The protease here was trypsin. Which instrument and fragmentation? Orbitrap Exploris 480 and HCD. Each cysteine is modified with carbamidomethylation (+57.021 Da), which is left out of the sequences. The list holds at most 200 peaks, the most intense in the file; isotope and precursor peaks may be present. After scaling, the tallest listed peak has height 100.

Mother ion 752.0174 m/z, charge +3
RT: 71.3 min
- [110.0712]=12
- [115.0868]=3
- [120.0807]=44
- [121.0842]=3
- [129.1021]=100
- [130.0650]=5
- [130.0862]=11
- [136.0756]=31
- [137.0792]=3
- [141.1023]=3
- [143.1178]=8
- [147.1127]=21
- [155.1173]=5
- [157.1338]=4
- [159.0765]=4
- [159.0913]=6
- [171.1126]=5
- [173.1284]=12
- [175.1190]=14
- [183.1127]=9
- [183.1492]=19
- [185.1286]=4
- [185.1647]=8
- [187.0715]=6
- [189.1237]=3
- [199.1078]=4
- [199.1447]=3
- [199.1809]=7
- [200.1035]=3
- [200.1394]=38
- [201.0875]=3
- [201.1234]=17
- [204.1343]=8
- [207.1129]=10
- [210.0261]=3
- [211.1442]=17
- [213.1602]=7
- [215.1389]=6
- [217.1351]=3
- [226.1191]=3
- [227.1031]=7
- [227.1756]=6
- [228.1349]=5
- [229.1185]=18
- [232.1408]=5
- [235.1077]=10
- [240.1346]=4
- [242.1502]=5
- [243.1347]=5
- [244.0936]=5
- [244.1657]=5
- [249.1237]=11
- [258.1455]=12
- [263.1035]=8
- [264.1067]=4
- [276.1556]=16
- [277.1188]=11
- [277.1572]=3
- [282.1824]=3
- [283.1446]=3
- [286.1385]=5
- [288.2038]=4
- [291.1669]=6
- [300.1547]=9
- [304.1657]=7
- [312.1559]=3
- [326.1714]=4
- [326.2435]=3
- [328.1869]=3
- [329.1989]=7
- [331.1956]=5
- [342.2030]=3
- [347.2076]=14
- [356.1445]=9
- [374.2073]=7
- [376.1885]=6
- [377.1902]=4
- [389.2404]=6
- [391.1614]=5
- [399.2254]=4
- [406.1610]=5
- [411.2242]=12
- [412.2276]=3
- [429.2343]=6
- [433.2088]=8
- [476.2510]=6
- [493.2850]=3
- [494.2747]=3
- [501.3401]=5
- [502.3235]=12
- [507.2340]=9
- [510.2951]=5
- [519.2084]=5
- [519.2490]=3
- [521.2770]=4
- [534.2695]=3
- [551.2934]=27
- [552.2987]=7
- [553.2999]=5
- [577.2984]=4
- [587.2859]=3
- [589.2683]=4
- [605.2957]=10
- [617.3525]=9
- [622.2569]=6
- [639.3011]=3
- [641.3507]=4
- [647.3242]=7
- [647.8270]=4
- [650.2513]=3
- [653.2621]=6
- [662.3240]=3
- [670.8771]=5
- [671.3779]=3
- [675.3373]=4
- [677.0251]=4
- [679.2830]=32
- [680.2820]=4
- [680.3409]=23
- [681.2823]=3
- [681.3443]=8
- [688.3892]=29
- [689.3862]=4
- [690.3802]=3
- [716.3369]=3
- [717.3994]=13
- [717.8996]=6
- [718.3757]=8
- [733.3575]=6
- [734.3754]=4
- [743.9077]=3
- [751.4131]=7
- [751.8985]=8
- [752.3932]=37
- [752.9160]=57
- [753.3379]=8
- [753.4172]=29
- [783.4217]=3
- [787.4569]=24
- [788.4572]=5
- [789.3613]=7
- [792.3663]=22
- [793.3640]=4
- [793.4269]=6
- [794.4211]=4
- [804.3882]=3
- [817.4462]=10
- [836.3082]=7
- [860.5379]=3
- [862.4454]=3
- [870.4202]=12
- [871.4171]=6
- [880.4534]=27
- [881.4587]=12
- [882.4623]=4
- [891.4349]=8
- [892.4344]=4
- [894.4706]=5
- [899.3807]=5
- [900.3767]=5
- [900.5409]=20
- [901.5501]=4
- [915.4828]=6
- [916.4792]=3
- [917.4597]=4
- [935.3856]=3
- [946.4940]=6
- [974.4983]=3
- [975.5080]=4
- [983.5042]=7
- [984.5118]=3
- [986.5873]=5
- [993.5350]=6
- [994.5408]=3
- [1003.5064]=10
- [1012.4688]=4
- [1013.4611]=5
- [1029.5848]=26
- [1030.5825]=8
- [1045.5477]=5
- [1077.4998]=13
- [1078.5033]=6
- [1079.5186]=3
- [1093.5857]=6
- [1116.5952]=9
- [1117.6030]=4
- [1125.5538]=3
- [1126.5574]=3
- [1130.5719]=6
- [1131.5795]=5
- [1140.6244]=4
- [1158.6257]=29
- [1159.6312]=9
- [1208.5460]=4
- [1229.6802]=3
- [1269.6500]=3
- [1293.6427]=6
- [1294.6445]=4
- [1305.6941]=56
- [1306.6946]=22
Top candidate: VEVTVPEEYMGEVIGDMNSR [99%]
Elemental formula: C95H152N24O35S2
Calculated mass: 2253.0293 Da
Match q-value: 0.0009
Measured neutral mass: 2253.030 Da
Peak identities: y6 679.2830; immonium Y 136.0756; y7 792.3663; b2 229.1185; a2 201.1234; y1 175.1190; y10 1077.4998; b4-H2O 411.2242; y4 507.2340; y8 891.4349; b4 429.2343; y5 622.2569; y10 isotope 1078.5033; b5-H2O 510.2951; y18 2+ 1013.4611; y11 1208.5460; y7 isotope 793.3640; y8 isotope 892.4344; y6 isotope 680.2820; b4-H2O isotope 412.2276; y6 2nd isotope 681.2823; immonium Y isotope 137.0792; b3 328.1869
Likely also present: AKFEELVADLIEK/2 at m/z 752.92, with y1 147.1127; b2 200.1394; y2 276.1556; b3 347.2076; y3 389.2404; b4 476.2510; y4 502.3235; b5 605.2957; y5 617.3525; y6 688.3892; b6 718.3757; y7 787.4569; b7 817.4462; y8 900.5409; b9 1003.5064; y9 1029.5848; b10 1116.5952; y10 1158.6257; b11 1229.6802; y11 1305.6941